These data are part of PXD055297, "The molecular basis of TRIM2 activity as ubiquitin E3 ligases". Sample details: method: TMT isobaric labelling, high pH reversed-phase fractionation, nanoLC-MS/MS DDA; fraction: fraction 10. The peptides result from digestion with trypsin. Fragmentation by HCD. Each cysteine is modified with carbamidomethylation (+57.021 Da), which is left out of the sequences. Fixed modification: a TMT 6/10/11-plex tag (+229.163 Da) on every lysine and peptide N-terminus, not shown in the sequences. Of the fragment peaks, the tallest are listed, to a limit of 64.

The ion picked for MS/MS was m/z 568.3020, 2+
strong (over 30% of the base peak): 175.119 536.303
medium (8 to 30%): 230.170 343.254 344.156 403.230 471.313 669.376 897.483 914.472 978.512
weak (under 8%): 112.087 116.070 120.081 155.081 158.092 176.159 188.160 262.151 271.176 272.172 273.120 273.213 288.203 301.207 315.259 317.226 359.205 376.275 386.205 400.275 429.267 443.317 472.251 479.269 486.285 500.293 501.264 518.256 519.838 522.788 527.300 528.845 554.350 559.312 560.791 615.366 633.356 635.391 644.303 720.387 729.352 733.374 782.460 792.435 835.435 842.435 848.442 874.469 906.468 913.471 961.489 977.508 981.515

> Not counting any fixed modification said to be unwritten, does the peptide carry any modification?
Yes, specifically oxidation on M4.

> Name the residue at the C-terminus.
Arginine (R)

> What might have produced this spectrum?
1. LGAM(+15.99)DLDR (99%)

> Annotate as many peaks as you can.
536.303 precursor-CH4SO++ | 175.119 y(1) | 230.170 whole tag | 669.376 b(5)-CH4SO | 403.230 y(3) | 897.483 b(7)-CH4SO | 471.313 b(3) | 343.254 b(1) | 315.259 a(1) | 729.352 y(7)-CH4SO | 158.092 y(1)-NH3 | 961.489 b(7) | 273.120 y(2)-NH3 | 400.275 b(2) | 733.374 b(5) | 554.350 b(4)-CH4SO | 443.317 a(3) | 782.460 b(6)-CH4SO | 518.256 y(4) | 112.087 Imm-R-NH3 | 386.205 y(3)-NH3

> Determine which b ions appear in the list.
b1, b2, b3, b5 and b7.